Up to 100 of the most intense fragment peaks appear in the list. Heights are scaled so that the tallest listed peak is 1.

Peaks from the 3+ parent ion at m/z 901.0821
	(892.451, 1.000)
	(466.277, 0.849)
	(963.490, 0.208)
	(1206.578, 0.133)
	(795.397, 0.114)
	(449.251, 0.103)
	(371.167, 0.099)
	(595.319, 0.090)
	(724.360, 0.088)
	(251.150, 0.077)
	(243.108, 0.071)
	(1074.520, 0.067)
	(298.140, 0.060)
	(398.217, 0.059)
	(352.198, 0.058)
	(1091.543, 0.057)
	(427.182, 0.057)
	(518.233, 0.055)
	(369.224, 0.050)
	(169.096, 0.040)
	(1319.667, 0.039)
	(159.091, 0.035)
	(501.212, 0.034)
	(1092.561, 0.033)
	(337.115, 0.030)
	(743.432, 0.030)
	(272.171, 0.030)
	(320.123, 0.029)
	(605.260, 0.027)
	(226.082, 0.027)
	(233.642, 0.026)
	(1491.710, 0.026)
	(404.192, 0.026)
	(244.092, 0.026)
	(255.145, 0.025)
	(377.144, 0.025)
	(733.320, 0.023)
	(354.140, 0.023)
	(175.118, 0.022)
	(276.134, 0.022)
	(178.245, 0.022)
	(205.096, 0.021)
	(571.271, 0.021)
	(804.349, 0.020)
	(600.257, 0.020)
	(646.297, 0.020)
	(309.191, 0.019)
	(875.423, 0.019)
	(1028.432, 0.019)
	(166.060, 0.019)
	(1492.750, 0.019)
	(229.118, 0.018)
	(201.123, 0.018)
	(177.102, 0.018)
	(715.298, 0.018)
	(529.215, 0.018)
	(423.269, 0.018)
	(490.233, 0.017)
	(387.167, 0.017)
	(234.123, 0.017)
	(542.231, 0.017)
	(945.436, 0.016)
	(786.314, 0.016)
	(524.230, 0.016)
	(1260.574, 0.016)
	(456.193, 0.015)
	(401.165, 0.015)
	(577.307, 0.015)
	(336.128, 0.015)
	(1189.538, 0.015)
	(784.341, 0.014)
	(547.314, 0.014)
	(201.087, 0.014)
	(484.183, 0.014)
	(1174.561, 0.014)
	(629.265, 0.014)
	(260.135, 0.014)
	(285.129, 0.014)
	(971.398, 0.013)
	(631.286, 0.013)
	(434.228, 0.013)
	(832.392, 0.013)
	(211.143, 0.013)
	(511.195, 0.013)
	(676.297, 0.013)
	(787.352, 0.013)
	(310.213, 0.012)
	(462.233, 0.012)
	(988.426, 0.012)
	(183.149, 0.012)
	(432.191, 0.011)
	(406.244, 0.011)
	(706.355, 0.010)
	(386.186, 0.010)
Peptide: NQQFQSSWGFGDLDQAPAEEPPPR
ID confidence: very strong
Lower-ranked matches: nothing close
Mods: none; Molecular formula: C119H169N33O40; Calculated mass: 2700.2205 Da; Bonds covered: 18 of 23; Source protein: Uncharacterized protein (g.33585, A0A1B6ERD3); Position in protein: 81-104; Neutral mass: 2700.224 Da; Order not fixed by the main ion series: N1-Q2, S7-F10, G11-D12
Peak identities: {"175.118": "y_1", "272.171": "y_2", "369.224": "y_3", "466.277": "y_4", "233.642": "y_4++", "595.319": "y_5", "724.360": "y_6", "795.397": "y_7", "892.451": "y_8", "963.490": "y_9", "1091.543": "y_10", "1206.578": "y_11", "1319.667": "y_12", "1491.710": "y_14", "243.108": "b_2", "371.167": "b_3", "518.233": "b_4", "646.297": "b_5", "733.320": "b_6", "255.145": "y_2-NH3", "352.198": "y_3-NH3", "449.251": "y_4-NH3", "577.307": "y_5-H2O", "706.355": "y_6-H2O", "875.423": "y_8-NH3", "1074.520": "y_10-NH3", "1189.538": "y_11-NH3", "226.082": "b_2-NH3", "354.140": "b_3-NH3", "501.212": "b_4-NH3", "629.265": "b_5-NH3", "988.426": "b_8-H2O", "169.096": "internal AP", "177.102": "internal GF-CO", "201.087": "internal AE", "201.123": "internal DL-CO", "205.096": "internal GF", "229.118": "internal DL", "244.092": "internal DQ", "276.134": "internal QF", "298.140": "internal PAE", "320.123": "internal FGD", "377.144": "internal GFGD", "401.165": "internal GDLD", "404.192": "internal QQF", "427.182": "internal PAEE", "159.091": "imm W"}

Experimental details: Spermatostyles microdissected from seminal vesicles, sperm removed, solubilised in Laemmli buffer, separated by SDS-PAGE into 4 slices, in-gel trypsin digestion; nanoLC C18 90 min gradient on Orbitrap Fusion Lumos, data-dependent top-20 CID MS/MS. Sample details: organism: Cuerna striata; material: spermatostyles (pooled from several males); extract: SDS-PAGE gel slice, in-gel tryptic digest; fraction: gel slice 2. Peptides were produced with trypsin as the protease. Instrument = Orbitrap Fusion Lumos.